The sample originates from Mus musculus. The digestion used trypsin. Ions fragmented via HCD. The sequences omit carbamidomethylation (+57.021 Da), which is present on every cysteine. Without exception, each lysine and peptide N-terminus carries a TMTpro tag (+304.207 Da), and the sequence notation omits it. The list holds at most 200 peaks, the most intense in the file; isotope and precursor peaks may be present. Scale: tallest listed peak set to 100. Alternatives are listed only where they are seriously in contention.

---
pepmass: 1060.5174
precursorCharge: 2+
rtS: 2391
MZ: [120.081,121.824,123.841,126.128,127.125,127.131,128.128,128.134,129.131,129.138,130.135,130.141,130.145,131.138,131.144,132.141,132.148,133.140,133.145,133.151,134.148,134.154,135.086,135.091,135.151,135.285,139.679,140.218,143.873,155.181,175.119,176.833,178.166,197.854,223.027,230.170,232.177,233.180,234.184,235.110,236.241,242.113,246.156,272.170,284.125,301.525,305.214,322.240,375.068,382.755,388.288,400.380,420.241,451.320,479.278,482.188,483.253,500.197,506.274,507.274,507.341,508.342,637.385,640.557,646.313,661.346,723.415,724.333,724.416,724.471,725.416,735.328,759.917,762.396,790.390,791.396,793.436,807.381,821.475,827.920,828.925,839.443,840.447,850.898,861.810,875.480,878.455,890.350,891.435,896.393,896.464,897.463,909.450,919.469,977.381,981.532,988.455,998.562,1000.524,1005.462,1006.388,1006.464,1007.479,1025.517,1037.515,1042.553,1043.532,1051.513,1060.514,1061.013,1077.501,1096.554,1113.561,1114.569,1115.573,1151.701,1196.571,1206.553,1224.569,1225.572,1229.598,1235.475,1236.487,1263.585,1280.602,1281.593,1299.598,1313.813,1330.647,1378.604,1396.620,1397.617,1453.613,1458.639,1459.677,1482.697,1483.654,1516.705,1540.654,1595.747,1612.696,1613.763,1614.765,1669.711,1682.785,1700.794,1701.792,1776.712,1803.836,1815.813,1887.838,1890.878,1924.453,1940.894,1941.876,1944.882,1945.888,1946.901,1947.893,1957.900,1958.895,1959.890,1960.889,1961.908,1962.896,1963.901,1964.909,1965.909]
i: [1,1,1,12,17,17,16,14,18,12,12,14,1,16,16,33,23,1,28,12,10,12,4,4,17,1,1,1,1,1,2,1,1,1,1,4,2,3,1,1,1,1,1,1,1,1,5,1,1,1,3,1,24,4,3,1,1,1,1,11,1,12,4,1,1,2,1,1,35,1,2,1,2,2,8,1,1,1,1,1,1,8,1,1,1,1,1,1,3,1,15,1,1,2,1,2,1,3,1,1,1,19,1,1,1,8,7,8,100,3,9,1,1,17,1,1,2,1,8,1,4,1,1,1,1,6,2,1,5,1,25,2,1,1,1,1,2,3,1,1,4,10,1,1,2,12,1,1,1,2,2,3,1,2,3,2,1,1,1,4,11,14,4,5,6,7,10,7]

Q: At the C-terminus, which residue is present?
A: Lysine, symbol K.

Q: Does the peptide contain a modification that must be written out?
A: Yes. To be listed: deamidation on N11.

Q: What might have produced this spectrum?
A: DSPGETDAFGN(+0.98)SEGK [near certain, 99%]

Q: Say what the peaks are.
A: 120.081 Imm-F; 126.128 reporter; 127.125 reporter; 127.131 reporter; 128.128 reporter; 128.134 reporter; 129.131 reporter; 129.138 reporter; 130.135 reporter; 130.141 reporter; 130.145 reporter; 131.138 reporter; 131.144 reporter; 132.141 reporter; 132.148 reporter; 133.140 reporter; 133.145 reporter; 133.151 reporter; 134.148 reporter; 134.154 reporter; 135.151 reporter; 242.113 SPG internal; 284.125 PGE internal; 305.214 tag ion; 420.241 b1; 451.320 y1; 479.278 a2; 500.197 PGETD internal; 507.274 b2; 508.342 y2; 637.385 y3; 661.346 b4; 724.416 y4; 725.416 y4+i; 762.396 a5; 790.390 b5; 791.396 b5+i; 807.381 y13^2; 839.443 y5; 840.447 y5+i; 850.898 y14^2; 878.455 y6-18; 891.435 b6; 896.464 y6; 897.463 y6+i; 988.455 b7-18; 1006.464 b7; 1025.517 y7-18; 1043.532 y7; 1051.513 precursor-18^2; 1060.514 precursor^2; 1061.013 precursor^2+i; 1077.501 b8; 1096.554 y8-18; 1114.569 y8; 1115.573 y8+i; 1196.571 a9; 1206.553 b9-18; 1224.569 b9; 1225.572 b9+i; 1229.598 y9; 1263.585 b10-18; 1281.593 b10; 1330.647 y10; 1378.604 b11-18; 1396.620 b11; 1397.617 b11+i; 1459.677 y11; 1483.654 b12; 1516.705 y12; 1595.747 y13-18; 1612.696 b13; 1613.763 y13; 1614.765 y13+i; 1669.711 b14; 1682.785 y14-18; 1700.794 y14; 1701.792 y14+i

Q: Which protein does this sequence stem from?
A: Glutaminase kidney isoform, mitochondrial (Gls, D3Z7P3), residues 112 to 126.